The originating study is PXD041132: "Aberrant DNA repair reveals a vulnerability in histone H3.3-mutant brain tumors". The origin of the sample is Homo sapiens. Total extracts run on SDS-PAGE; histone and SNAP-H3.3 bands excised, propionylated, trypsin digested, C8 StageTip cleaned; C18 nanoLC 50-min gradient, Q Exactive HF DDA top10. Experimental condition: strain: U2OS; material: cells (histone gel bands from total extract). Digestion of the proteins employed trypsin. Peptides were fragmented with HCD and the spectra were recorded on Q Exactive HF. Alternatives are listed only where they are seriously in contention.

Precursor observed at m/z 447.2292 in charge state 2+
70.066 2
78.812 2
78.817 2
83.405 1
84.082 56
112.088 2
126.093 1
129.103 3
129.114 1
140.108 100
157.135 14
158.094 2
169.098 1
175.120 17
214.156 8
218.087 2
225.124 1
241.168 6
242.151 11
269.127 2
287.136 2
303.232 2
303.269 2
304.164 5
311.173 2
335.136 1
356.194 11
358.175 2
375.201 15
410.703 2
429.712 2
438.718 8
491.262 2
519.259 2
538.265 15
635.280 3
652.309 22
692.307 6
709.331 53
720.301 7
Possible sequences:
1) K(+56.03)GNYAER	0.60
2) (+56.03)-KGNYAER	0.30
These differ only in where the modification sits.
Precursor neutral mass: 892.444 Da
Peak assignments, taking the likeliest candidate:
mz,ion
175.120,y1
304.164,y2
375.201,y3
538.265,y4
652.309,y5
709.331,y6
242.151,b2
356.194,b3
519.259,b4
158.094,y1-NH3
287.136,y2-NH3
358.175,y3-NH3
635.280,y5-NH3
692.307,y6-NH3
225.124,b2-NH3
157.135,a1
214.156,a2
491.262,a4
438.718,precursor-NH3^2
335.136,int GNY
112.088,immonium R-NH3
129.114,immonium R